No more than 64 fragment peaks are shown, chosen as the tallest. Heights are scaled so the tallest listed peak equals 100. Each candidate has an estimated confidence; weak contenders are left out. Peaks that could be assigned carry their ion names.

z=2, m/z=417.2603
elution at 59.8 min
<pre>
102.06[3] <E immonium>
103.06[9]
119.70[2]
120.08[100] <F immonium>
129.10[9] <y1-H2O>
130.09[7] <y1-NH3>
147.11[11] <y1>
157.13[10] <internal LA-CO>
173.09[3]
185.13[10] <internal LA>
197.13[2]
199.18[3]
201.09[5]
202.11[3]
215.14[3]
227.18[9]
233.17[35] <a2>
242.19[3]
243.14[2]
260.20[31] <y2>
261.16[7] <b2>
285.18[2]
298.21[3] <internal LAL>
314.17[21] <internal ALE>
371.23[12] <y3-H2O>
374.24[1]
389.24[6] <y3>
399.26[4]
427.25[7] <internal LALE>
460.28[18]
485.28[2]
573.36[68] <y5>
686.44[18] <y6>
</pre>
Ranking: {"FLALEIK": 0.70}
Measured neutral mass: 832.506 Da

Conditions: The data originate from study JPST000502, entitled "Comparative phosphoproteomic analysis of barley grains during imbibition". Experimental condition: organism: Hordeum vulgare; strain: Golden Promise; material: embryo; extract: phosphopeptide enrichment (HAMMOC, titania). Proteins were proteolysed with trypsin. The instrument in this experiment was TripleTOF 5600.